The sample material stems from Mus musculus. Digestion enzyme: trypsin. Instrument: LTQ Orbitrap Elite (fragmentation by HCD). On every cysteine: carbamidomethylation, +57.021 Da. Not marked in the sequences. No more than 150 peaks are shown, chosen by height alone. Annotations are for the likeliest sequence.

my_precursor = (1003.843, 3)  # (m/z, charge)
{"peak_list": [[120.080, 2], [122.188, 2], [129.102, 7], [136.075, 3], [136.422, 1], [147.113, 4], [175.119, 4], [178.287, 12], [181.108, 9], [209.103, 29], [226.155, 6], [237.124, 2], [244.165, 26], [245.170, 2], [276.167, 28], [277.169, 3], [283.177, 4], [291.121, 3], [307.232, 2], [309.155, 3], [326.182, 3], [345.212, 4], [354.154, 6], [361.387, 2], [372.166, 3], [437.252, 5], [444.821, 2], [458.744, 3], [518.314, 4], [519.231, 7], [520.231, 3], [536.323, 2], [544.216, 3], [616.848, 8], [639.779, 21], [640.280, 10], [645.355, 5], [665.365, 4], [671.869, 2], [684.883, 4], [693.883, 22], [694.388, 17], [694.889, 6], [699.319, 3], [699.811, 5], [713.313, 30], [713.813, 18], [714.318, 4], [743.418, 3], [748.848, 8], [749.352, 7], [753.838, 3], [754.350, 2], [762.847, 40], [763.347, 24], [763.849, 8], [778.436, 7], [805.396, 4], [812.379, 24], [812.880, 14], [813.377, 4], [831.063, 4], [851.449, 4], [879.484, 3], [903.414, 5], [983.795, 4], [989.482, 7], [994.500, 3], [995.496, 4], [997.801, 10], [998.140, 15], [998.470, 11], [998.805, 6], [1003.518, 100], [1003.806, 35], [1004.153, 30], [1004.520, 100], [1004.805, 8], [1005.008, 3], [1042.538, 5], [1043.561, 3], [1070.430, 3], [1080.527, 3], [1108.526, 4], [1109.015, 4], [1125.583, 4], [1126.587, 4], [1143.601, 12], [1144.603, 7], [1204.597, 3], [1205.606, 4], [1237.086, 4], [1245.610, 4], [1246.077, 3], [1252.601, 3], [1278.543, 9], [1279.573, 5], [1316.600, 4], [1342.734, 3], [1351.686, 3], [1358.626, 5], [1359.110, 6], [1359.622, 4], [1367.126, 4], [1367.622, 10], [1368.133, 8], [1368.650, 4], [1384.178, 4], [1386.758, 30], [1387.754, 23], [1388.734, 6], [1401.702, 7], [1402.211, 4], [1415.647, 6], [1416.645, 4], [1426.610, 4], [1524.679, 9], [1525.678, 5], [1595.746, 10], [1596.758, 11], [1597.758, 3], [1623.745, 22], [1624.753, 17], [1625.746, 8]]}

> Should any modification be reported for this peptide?
No, there is none to report.

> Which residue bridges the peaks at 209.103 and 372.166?
Measured gap 163.063 versus residue mass 163.063: a match to tyrosine (Y).

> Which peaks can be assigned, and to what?
120.080 imm F, 129.102 y(1)-H2O, 136.075 imm Y, 147.113 y(1), 181.108 a(2), 209.103 b(2), 226.155 y(2)-H2O, 244.165 y(2), 245.170 y(2) 13C, 283.177 internal PGK, 309.155 internal PGPG, 345.212 y(3), 354.154 b(3)-H2O, 372.166 b(3), 437.252 internal PGPGK, 544.216 b(5), 616.848 y(11) 2+, 639.779 b(11) 2+, 640.280 b(11) 2+ 13C, 645.355 y(12) 2+, 684.883 y(13)-H2O 2+, 693.883 y(13) 2+, 694.388 y(13) 2+ 13C, 694.889 y(13) 2+ 13C2, 713.313 b(12) 2+, 713.813 b(12) 2+ 13C, 714.318 b(12) 2+ 13C2, 743.418 y(14) 2+, 753.838 b(13)-H2O 2+, 762.847 b(13) 2+, 763.347 b(13) 2+ 13C, 763.849 b(13) 2+ 13C2, 812.379 b(14) 2+, 812.880 b(14) 2+ 13C, 813.377 b(14) 2+ 13C2, 851.449 y(7), 1278.543 b(11), 1386.758 y(13), 1387.754 y(13) 13C, 1524.679 b(13), 1525.678 b(13) 13C, 1623.745 b(14), 1624.753 b(14) 13C, 1625.746 b(14) 13C2

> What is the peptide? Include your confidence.
HAYGDQYRATDFVVPGPGKVEITYTPK 99%